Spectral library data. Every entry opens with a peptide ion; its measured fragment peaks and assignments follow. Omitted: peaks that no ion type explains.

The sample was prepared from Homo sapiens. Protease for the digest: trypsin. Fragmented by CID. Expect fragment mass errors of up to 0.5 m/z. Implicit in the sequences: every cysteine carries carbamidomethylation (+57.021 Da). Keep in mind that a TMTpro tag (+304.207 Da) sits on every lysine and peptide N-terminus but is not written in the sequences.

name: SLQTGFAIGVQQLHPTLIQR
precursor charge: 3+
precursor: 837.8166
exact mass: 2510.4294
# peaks
505.4 <18> (b2)
590.4 <11> (b9^2)
633.4 <12> (b3)
727.5 <100> (y6)
728.4 <42> (y6 13C)
752.2 <6> (y13^2)
767.9 <7> (b12^2)
791.5 <17> (b5)
824.5 <10> (b13^2)
864.5 <43> (y7)
865.6 <30> (y7 13C)
893.0 <25> (b14^2)
938.6 <10> (b6)
977.6 <14> (y8)
1009.6 <27> (b7)
1010.6 <17> (b7 13C)
1105.1 <7> (b18^2)
1105.6 <21> (y9)
1106.7 <7> (y9 13C)
1122.6 <22> (b8)
1123.7 <14> (b8 13C)
1179.7 <17> (b9)
1233.7 <10> (y10)
1234.7 <9> (y10 13C)
1278.8 <9> (b10)
1279.8 <9> (b10 13C)
1389.9 <11> (y12)
1390.8 <8> (y12 13C)
Chance of being right: 99%

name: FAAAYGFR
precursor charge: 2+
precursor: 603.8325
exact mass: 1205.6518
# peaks
362.1 <17> (y3-17)
424.3 <18> (a1)
452.2 <44> (b1)
453.2 <10> (b1 13C)
523.3 <28> (b2)
525.2 <15> (y4-17)
542.3 <10> (y4)
594.3 <31> (b3)
594.8 <48> (parent-18^2)
613.3 <12> (y5)
665.4 <55> (b4)
684.4 <24> (y6)
755.3 <62> (y7)
828.5 <100> (b5)
829.4 <13> (b5 13C)
885.4 <49> (b6)
1032.5 <31> (b7)
1033.5 <12> (b7 13C)
Chance of being right: 99%